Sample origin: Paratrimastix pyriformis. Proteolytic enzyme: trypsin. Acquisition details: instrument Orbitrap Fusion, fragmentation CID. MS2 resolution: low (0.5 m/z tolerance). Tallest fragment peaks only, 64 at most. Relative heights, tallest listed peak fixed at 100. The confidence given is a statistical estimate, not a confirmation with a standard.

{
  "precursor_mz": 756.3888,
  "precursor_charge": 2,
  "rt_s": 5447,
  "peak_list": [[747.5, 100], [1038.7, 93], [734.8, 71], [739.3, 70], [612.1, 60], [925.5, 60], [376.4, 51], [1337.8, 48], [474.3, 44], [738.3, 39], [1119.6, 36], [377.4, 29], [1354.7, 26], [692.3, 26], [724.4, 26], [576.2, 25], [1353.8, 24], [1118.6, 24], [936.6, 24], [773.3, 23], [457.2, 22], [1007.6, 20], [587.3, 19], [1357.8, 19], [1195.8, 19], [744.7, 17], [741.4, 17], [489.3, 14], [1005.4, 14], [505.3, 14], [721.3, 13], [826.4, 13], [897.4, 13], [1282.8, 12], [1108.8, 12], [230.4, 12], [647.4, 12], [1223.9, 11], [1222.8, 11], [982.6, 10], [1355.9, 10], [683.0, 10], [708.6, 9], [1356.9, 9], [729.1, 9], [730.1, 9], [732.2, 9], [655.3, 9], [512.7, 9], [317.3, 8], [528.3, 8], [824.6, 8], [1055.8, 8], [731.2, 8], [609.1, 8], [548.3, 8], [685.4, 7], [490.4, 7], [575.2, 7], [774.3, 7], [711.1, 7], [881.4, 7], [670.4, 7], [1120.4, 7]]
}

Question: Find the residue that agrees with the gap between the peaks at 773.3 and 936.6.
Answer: The residue matching the gap of 163.3 is tyrosine (Y), residue mass 163.1.

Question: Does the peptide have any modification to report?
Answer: Yes, it has a TMT 6/10/11-plex tag on the N-terminus.

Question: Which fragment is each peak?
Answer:
  317.3 b1
  376.4 a2
  474.3 y4
  505.3 b3
  548.3 a4
  576.2 b4
  587.3 y5
  739.3 b5
  747.5 p-H2O++
  773.3 y6
  774.3 y6 isotope
  925.5 b6
  936.6 y7
  1007.6 y8
  1038.7 b7
  1108.8 y9
  1195.8 y10
  1222.8 b9
  1337.8 b10

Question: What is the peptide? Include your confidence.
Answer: [TMT6plex]-SSTAYWLPSDR
Match probability: 99%